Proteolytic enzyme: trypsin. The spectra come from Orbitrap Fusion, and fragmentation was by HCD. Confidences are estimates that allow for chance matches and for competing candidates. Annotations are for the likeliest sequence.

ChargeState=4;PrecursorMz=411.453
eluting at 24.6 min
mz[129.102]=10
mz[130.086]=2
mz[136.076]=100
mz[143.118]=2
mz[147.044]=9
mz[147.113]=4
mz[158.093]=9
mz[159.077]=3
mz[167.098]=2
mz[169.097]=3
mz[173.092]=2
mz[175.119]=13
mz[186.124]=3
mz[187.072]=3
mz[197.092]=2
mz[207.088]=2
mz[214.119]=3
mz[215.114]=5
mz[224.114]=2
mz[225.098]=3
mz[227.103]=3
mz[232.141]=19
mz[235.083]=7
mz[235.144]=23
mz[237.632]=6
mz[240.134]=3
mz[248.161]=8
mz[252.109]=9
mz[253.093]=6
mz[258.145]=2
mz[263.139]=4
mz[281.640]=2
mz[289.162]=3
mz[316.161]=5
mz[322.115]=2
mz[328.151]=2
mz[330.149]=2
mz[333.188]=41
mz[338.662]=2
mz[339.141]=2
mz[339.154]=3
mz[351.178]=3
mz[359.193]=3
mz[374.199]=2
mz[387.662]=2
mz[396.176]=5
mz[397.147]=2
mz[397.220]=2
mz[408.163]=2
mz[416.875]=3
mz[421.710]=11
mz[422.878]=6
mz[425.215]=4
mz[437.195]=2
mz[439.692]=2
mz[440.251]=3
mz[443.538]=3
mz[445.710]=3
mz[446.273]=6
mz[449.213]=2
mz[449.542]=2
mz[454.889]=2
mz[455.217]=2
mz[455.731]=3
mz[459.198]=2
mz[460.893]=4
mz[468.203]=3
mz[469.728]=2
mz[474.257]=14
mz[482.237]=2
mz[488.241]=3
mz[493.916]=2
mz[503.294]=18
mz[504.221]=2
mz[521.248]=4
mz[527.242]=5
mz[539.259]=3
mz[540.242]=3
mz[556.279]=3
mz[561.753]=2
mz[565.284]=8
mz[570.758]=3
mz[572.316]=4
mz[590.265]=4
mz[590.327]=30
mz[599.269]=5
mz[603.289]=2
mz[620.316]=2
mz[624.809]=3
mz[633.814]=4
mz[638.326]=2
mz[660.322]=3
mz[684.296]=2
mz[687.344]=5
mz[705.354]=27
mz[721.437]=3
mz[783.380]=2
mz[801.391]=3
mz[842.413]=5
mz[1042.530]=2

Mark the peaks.
175.119: y_1, 232.141: y_2, 333.188: y_3, 167.098: y_3^2, 446.273: y_4, 503.294: y_5, 590.327: y_6, 705.354: y_7, 842.413: y_8, 421.710: y_8^2, 1042.530: y_10, 565.284: y_11^2, 633.814: y_12^2, 422.878: y_12^3, 460.893: y_13^3, 493.916: y_14^3, 263.139: b_2, 801.391: b_7, 469.728: b_8^2, 527.242: b_9^2, 570.758: b_10^2, 599.269: b_11^2, 158.093: y_1-NH3, 215.114: y_2-NH3, 316.161: y_3-NH3, 572.316: y_6-H2O, 687.344: y_7-H2O, 556.279: y_11-H2O^2, 624.809: y_12-H2O^2, 783.380: b_7-H2O, 561.753: b_10-H2O^2, 590.265: b_11-H2O^2, 235.144: a_2, 159.077: internal-TG, 186.124: internal-VN-CO, 207.088: internal-HS-H2O, 214.119: internal-VN, 224.114: internal-NH-CO, 225.098: internal-HS, 240.134: internal-SGL-H2O, 252.109: internal-NH, 253.093: internal-HD, 258.145: internal-SGL, 339.141: internal-NHS, 351.178: internal-VNH, 359.193: internal-SGLT, 397.147: internal-HDSG, 425.215: internal-HSSL, 136.076: imm. Y

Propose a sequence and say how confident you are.
YVNHSSLHDSGLTGR [99%]

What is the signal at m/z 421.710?
That's y_8^2 at m/z 421.710, in other words the last 8 residues (HDSGLTGR), charge 2+.

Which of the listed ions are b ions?
b2, b7, b8, b9, b10 and b11.

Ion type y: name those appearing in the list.
y1, y2, y3, y4, y5, y6, y7, y8, y10, y11, y12, y13 and y14.